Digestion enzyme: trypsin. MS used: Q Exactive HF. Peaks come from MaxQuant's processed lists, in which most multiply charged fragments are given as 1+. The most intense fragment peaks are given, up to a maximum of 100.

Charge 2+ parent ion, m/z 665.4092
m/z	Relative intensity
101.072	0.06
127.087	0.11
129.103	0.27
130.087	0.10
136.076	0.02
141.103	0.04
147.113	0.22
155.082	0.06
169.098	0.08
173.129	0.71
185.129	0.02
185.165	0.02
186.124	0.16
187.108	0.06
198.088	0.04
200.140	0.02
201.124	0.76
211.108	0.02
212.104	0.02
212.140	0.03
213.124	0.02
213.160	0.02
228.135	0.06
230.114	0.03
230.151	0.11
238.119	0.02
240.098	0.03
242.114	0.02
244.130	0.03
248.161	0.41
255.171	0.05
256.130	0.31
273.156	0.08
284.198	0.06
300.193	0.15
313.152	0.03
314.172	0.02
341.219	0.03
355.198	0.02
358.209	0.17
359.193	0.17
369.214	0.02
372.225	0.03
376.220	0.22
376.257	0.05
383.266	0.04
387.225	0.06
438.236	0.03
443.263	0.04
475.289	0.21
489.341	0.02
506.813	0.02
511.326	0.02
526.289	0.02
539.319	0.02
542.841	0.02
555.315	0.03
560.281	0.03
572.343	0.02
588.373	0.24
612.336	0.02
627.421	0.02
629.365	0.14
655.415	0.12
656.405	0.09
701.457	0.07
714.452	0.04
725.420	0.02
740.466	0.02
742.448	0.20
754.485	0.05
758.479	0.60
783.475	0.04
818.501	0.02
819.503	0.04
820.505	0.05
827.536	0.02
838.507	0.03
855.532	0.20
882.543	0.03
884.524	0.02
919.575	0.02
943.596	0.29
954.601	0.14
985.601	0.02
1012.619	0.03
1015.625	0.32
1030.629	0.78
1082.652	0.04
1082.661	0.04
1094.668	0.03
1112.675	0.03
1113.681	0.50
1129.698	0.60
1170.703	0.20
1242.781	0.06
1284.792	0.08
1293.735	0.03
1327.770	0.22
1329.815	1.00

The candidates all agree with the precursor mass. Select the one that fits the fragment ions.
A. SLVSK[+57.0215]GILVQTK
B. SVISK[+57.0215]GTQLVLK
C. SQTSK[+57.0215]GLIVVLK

Choose A, SLVSK[+57.0215]GILVQTK. Totals of matched b and y ions: 20 for A, 11 for B and 2 for C.

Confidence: good, 90%
Annotated peaks:
147.113  y1 +K
248.161  y2 +T
376.220  y3 +Q
475.289  y4 +V
588.373  y5 +L
701.457  y6 +I
758.479  y7 +G
943.596  y8 +K[+57.0215]
1030.629  y9 +S
1129.698  y10 +V
1242.781  y11 +L
201.124  b2 +SL
300.193  b3 +V
387.225  b4 +S
572.343  b5 +K[+57.0215]
629.365  b6 +G
742.448  b7 +I
855.532  b8 +L
954.601  b9 +V
1082.661  b10 +Q
129.103  y1-H2O
130.087  y1-NH3
230.151  y2-H2O
358.209  y3-H2O
359.193  y3-NH3
740.466  y7-H2O
1012.619  y9-H2O
506.813  y9-H2O 2+
1112.675  y10-NH3
369.214  b4-H2O
555.315  b5-NH3
612.336  b6-NH3
725.420  b7-NH3
838.507  b8-NH3
173.129  a2
714.452  a7
827.536  a8
656.405  prec-H2O 2+
1329.815  prec
169.098  internal VS-H2O
185.165  internal LV-CO
187.108  internal VS
200.140  internal VQ-CO
212.104  internal QT-H2O
213.160  internal LV
228.135  internal VQ
230.114  internal QT
273.156  internal SK[+57.0215]
284.198  internal GIL
341.219  internal LVQ
372.225  internal VSK[+57.0215]
383.266  internal GILV
443.263  internal SK[+57.0215]GI
101.072  imm(Q)